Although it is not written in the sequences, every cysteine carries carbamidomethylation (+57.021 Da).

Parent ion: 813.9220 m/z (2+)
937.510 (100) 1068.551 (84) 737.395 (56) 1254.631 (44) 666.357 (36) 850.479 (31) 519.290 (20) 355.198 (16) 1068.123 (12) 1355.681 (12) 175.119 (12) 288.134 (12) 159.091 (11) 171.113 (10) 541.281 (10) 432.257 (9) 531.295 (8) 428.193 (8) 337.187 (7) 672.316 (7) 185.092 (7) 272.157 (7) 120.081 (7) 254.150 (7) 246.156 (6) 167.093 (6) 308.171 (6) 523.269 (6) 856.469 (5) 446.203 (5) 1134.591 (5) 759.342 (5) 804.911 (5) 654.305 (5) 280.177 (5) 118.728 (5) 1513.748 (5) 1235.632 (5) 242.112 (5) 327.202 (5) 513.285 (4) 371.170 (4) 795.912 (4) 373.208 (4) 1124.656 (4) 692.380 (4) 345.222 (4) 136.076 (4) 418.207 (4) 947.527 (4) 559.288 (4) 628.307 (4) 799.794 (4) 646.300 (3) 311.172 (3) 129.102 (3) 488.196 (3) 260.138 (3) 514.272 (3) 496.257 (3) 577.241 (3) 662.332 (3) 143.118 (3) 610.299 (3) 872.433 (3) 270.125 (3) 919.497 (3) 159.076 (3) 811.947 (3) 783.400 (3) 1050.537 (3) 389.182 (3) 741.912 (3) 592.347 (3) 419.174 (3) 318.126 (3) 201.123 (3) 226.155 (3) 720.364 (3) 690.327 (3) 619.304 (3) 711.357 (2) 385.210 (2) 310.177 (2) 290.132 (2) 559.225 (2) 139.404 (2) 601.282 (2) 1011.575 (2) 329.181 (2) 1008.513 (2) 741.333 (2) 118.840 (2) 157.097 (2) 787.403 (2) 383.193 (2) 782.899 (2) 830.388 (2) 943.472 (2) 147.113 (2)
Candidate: IGTTWMSLAFSSVAR (99%)
Modified residues: none | Theoretical neutral mass: 1625.8236 Da | Cleavages seen: 14 of 14 | Residues the ladder does not order: none
Peak assignments: 937.51 [y9], 1068.55 [y10], 737.40 [y7], 1254.63 [y11], 666.36 [y6], 850.48 [y8], 519.29 [y5], 355.20 [b4-H2O], 1355.68 [y12], 175.12 [y1], 288.13 [TW internal], 159.09 [immonium W], 171.11 [b2], 541.28 [b5-H2O], 432.26 [y4], 531.30 [a5], 672.32 [b6-H2O], 272.16 [b3], 120.08 [immonium F], 254.15 [b3-H2O], 246.16 [y2], 446.20 [GTTW internal], 804.91 [precursor-H2O++], 1513.75 [y14], 371.17 [TTW-H2O internal], 373.21 [b4], 345.22 [y3], 559.29 [b5], 260.14 [TW-CO internal], 662.33 [a6], 143.12 [a2], 872.43 [b8-H2O], 270.13 [TW-H2O internal], 919.50 [y9-H2O], 159.08 [GT internal], 1050.54 [y10-H2O], 389.18 [TTW internal], 419.17 [TWM internal], 318.13 [WM internal], 201.12 [SL internal], 720.36 [y7-NH3], 690.33 [b6], 619.30 [y11-NH3++], 290.13 [WM-CO internal], 943.47 [b9-H2O]

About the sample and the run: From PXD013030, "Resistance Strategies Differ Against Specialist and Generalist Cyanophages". Sample details: organism: Synechococcus; treatment: cyanophage infection. The proteins underwent trypsin digestion. These are HCD spectra acquired on Q Exactive.